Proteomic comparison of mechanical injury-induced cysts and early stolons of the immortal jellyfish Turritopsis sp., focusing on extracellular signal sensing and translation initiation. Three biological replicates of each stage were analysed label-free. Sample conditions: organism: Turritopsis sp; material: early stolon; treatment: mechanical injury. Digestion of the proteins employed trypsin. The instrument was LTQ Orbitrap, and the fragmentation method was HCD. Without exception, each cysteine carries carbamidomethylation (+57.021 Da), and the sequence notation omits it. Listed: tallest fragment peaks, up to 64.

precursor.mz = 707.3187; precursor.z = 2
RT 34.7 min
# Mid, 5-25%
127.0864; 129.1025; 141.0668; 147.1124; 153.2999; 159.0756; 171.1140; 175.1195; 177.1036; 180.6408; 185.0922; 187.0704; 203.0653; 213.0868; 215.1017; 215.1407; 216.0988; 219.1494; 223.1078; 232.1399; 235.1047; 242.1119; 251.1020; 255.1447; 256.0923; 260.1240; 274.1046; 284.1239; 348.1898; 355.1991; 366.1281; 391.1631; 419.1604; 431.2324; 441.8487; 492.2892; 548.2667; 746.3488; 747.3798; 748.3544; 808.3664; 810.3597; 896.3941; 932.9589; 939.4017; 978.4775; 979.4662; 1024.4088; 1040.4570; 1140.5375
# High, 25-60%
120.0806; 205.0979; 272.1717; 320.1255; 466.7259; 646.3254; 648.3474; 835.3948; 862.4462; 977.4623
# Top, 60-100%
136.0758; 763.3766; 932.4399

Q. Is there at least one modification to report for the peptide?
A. No, nothing to report.

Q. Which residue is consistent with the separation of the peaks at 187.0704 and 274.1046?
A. The residue matching the gap of 87.0342 is serine (S), residue mass 87.0320.

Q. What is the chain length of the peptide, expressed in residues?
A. Peptide length = 13 residues.

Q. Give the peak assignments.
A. 136.0758 = imm Y, 159.0756 = a(2)+, 175.1195 = y(1)+, 187.0704 = b(2)+, 255.1447 = y(2)-NH3+, 256.0923 = b(3)-H2O+, 272.1717 = y(2)+, 274.1046 = b(3)+, 366.1281 = internal-DSY, 419.1604 = b(4)-H2O+, 648.3474 = y(6)+, 746.3488 = y(7)-NH3+, 763.3766 = y(7)+, 862.4462 = y(8)+, 977.4623 = y(9)+, 1140.5375 = y(10)+

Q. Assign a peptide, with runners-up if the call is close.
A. ADSYDVDGGYVPR - confident

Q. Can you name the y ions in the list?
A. y1, y2, y6, y7, y8, y9 and y10.